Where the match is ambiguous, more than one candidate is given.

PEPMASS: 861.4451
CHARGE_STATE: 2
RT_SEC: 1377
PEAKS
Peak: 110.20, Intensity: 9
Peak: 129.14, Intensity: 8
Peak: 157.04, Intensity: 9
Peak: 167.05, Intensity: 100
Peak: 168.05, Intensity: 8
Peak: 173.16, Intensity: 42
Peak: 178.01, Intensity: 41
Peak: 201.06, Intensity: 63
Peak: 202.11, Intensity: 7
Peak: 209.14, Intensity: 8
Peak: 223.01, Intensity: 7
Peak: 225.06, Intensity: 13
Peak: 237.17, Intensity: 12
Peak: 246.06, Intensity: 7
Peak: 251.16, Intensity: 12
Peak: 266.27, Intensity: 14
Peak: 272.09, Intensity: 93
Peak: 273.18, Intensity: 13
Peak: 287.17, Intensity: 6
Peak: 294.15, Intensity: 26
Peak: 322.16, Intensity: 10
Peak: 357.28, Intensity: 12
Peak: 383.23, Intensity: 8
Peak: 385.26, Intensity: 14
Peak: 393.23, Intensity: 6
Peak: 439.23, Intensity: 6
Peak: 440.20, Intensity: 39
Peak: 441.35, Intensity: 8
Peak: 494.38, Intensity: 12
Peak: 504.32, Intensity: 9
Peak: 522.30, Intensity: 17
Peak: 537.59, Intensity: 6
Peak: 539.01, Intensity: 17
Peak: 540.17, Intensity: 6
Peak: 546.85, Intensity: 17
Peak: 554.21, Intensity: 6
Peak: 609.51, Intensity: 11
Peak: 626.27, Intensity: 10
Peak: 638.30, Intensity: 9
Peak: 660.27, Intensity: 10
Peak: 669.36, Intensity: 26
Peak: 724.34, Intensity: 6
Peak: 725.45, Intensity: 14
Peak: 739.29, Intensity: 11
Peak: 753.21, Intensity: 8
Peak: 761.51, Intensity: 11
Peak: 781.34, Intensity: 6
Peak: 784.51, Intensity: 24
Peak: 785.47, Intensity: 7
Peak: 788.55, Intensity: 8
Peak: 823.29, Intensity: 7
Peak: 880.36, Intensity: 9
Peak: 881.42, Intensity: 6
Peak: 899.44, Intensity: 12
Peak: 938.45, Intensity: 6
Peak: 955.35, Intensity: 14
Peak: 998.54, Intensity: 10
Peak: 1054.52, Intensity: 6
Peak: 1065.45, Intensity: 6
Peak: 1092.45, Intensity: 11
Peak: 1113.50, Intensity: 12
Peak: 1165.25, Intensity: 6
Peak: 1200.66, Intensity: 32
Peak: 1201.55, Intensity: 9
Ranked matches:
#1 TVAIHSDVDASSVH[Carbamidomethyl]VK | 0.75
Peak assignments: {"246.06": "y2", "440.20": "y3", "626.27": "y5", "784.51": "y7", "899.44": "y8", "998.54": "y9", "1113.50": "y10", "1200.66": "y11", "669.36": "y12++", "761.51": "y14++", "201.06": "b2", "272.09": "b3", "385.26": "b4", "522.30": "b5", "724.34": "b7", "823.29": "b8", "938.45": "b9", "788.55": "b15++", "129.14": "y1-H2O", "660.27": "y12-H2O++", "504.32": "b5-H2O", "173.16": "a2", "357.28": "a4", "441.35": "y3 isotope", "785.47": "y7 isotope", "1201.55": "y11 isotope"}

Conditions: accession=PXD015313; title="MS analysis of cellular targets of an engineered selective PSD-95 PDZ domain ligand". Taxon: Rattus norvegicus. Experimental condition: strain: Sprague-Dawley; material: brain lysate pull-down; extract: streptavidin pull-down, in-gel tryptic digest. enzyme=trypsin. Instrument and fragmentation method: Orbitrap Fusion Lumos, HCD. Fragment tolerance: 0.5 m/z.